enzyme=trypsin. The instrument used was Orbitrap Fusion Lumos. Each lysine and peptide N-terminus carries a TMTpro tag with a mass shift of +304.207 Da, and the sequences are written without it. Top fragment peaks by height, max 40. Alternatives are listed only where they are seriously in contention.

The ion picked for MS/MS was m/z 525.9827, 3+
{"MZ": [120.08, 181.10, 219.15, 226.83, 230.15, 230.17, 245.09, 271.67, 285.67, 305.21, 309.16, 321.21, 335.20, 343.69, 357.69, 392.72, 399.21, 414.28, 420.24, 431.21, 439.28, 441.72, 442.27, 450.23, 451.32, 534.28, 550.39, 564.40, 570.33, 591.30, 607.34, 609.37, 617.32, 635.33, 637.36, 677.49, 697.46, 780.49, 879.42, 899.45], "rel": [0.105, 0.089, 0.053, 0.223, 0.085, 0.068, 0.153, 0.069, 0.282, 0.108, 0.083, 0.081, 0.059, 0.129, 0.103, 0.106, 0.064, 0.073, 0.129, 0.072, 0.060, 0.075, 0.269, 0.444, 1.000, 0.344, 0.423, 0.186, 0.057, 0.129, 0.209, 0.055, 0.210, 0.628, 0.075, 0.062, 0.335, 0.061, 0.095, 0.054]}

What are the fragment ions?
285.67: b2^2
305.21: intact tag
335.20: b3^2
392.72: b4^2
414.28: a1
441.72: b5-NH3^2
442.27: b1
450.23: b5^2
451.32: y1
564.40: y2
570.33: b2
677.49: y3
899.45: b5

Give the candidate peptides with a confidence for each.
HQVDDLLK
Estimated confidence: very high, 99%

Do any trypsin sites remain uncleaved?
There are none.

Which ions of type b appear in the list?
b1, b2, b3, b4 and b5.

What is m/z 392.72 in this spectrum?
The signal at m/z 392.72 corresponds to b4^2, namely the first 4 residues (HQVD), charge 2+.

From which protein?
UvrABC system protein B (uvrB, Q6MKS1), residues 488 to 495.